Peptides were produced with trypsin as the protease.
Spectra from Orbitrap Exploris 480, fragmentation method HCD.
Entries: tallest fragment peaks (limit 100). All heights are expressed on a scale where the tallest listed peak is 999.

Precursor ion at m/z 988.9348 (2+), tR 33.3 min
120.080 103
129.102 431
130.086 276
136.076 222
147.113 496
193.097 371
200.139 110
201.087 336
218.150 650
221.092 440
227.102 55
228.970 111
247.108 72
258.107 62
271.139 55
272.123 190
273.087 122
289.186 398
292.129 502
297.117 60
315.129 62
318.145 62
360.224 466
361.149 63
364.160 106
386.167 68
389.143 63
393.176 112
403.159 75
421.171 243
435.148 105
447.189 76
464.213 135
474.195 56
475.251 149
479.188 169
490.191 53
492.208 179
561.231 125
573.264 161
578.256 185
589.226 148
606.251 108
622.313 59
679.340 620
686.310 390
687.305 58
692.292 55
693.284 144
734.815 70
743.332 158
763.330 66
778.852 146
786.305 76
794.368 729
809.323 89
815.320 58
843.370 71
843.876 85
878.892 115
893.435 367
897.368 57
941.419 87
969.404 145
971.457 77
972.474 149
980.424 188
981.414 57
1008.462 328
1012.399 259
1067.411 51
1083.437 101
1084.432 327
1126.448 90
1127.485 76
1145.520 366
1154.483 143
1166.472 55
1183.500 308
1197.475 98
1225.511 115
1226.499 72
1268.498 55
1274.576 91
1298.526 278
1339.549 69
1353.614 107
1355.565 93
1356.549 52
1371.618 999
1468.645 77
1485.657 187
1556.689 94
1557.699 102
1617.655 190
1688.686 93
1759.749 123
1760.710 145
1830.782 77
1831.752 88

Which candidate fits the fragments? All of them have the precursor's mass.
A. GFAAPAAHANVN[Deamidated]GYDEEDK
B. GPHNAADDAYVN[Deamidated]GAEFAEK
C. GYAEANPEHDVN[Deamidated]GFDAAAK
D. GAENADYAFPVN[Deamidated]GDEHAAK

GYAEANPEHDVN[Deamidated]GFDAAAK, candidate C.

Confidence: very strong
Matched peaks: y1 147.113; y2 218.150; y3 289.186; y4 360.224; y5 475.251; y6 622.313; y7 679.340; y8 794.368; y9 893.435; y10 1008.462; y11 1145.520; y11(2+) 573.264; y13 1371.618; y13(2+) 686.310; y14 1485.657; y14(2+) 743.332; y15 1556.689; y15(2+) 778.852; y16(2+) 843.370; y17(2+) 878.892; b2 221.092; b3 292.129; b4 421.171; b5 492.208; b6 606.251; b9 969.404; b10 1084.432; b11 1183.500; b12 1298.526; b15 1617.655; b15(2+) 809.323; b16 1688.686; y1-18 129.102; y1-17 130.086; y2-18 200.139; y13-18 1353.614; y14-17 1468.645; y14-17(2+) 734.815; b4-18 403.159; b5-18 474.195; b6-17 589.226; b8-17 815.320; b10-17 1067.411; b11-17 1166.472; a2 193.097; a4 393.176; a5 464.213; a6 578.256; prec-17(2+) 980.424; int(AE) 201.087; int(PE) 227.102; int(DAA) 258.107; int(AEA) 272.123; int(EAN-18) 297.117; int(EAN) 315.129; int(PEH) 364.160; int(AEAN) 386.167; int(N[Deamidated]GFD) 435.148; int(PEHD) 479.188; int(PEHDVN[Deamidated]) 693.284; immonium F 120.080; immonium Y 136.076; y16(2+) iso1 843.876; y15 iso1 1557.699